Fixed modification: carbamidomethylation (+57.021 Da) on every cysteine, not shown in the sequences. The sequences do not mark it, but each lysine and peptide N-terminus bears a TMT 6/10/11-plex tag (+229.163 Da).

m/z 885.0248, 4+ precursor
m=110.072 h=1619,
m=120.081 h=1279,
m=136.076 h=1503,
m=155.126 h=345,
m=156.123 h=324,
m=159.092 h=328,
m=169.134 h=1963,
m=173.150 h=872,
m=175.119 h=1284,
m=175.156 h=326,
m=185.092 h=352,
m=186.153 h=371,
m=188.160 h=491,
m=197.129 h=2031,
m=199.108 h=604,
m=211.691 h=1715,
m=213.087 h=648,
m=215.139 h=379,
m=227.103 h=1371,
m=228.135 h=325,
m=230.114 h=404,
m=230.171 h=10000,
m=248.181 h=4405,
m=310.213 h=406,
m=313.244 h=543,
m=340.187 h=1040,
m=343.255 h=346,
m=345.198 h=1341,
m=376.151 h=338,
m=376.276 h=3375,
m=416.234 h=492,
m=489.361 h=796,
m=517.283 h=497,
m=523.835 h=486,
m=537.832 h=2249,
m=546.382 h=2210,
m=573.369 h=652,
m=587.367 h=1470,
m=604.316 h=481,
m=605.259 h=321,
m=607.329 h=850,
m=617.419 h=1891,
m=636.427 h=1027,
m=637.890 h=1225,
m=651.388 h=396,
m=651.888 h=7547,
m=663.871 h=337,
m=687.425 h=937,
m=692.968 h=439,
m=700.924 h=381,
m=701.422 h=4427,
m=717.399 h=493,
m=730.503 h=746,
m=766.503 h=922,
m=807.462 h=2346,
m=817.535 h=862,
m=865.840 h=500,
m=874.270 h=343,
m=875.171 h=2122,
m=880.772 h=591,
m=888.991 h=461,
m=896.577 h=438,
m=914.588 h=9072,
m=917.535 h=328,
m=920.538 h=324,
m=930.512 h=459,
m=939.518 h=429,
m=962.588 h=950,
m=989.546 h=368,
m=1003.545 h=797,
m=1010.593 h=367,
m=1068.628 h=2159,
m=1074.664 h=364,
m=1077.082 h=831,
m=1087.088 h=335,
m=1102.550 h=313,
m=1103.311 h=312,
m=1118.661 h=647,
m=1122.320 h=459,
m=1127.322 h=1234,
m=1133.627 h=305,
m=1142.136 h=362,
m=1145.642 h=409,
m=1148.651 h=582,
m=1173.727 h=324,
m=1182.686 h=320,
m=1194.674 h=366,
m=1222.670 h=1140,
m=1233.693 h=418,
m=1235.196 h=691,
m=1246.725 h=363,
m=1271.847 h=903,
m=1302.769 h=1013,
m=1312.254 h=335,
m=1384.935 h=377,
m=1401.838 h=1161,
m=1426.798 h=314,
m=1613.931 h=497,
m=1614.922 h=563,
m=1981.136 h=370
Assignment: DATSLKVEVPDYTQFLKPSLAGIK, very high, 99%
Modifications: only the fixed ones; Formula: C152[13C]16H274N32[15N]4O45; Calculated mass: 3536.0677 Da; Explained intensity: 70%; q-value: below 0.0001; Precursor neutral mass: 3536.070 Da; Residues whose order the peaks leave open: P10-D11
Peak identities: 120.081 [Imm-F], 136.076 [Imm-Y], 169.134 [int(VP-CO)], 185.092 [int(PS)], 197.129 [int(VP)], 213.087 [int(PD)], 230.114 [int(TQ)], 230.171 [whole tag], 345.198 [b(1)], 376.151 [int(PDY)], 376.276 [y(1)], 416.234 [b(2)], 489.361 [y(2)], 517.283 [b(3)], 537.832 [b(6)(2+)], 546.382 [y(3)], 587.367 [b(7)(2+)], 604.316 [b(4)], 605.259 [int(PDYTQ)], 617.419 [y(4)], 636.427 [y(8)(2+)], 651.888 [b(8)(2+)], 692.968 [y(9)(2+)], 701.422 [b(9)(2+)], 717.399 [b(5)], 730.503 [y(5)], 766.503 [y(10)(2+)], 807.462 [b(11)(2+)], 817.535 [y(6)], 875.171 [b(17)(3+)], 880.772 [parent-NH3(4+)], 888.991 [b(12)(2+)], 896.577 [y(7)-H2O], 914.588 [y(7)], 930.512 [b(13)-H2O(2+)], 939.518 [b(13)(2+)], 962.588 [y(13)(2+)], 1003.545 [b(14)(2+)], 1068.628 [y(15)(2+)], 1074.664 [b(6)], 1077.082 [b(15)(2+)], 1133.627 [b(16)(2+)], 1173.727 [b(7)], 1182.686 [y(17)(2+)], 1271.847 [y(8)], 1302.769 [b(8)], 1312.254 [b(17)(2+)], 1384.935 [y(9)], 1401.838 [b(9)], 1613.931 [b(11)], 1614.922 [b(11)+i]

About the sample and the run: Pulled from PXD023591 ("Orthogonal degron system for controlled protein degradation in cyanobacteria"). Sampled organism(s): Synechococcus elongatus PCC 7942 = FACHB-805. Sample details: strain: PCC 7942; method: TMT labelling, nanoLC-MS/MS Q Exactive HF-X, HCD DDA; mixed conditions: uninduced, 2 h induced, 4 h induced degron system (3 replicates each). Protease used: trypsin.